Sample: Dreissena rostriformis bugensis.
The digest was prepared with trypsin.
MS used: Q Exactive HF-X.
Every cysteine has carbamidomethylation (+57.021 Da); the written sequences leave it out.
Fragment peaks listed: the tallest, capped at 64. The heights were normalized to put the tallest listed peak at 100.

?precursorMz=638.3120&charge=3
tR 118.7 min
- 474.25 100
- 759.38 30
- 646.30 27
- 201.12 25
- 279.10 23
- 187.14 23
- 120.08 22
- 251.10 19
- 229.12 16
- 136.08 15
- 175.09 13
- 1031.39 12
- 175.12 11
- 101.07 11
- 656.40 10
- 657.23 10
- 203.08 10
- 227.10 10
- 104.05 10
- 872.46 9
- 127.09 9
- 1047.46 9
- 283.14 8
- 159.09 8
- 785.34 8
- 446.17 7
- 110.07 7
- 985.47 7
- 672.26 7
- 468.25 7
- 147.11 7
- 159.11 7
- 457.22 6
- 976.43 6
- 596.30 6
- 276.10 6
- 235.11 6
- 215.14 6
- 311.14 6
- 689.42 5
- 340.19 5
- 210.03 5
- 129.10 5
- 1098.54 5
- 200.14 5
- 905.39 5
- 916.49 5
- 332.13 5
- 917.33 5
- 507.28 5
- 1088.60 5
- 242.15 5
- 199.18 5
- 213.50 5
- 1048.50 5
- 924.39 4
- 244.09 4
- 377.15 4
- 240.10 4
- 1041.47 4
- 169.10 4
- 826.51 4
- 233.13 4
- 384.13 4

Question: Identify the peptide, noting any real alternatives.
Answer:
1. AMENPEIQQILGDPAMR [0.99]

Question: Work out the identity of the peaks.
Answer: 101.07 is imm Q | 104.05 is imm M | 169.10 is internal-PA | 175.09 is a2 | 175.12 is y1 | 203.08 is b2 | 227.10 is internal-PE | 229.12 is y4-NH3++ | 242.15 is internal-IQ | 244.09 is internal-EN | 332.13 is b3 | 340.19 is internal-PEI | 446.17 is b4 | 457.22 is y4-NH3 | 468.25 is internal-PEIQ | 474.25 is y4 | 596.30 is internal-PEIQQ | 646.30 is y6 | 672.26 is b6 | 759.38 is y7 | 785.34 is b7 | 872.46 is y8 | 1041.47 is b9

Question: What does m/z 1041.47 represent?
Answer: Identity of m/z 1041.47: b9 - the first 9 residues (AMENPEIQQ), charge 1+.

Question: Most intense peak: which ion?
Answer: mz=474.25; ion=y4; description=the last 4 residues (PAMR), charge 1+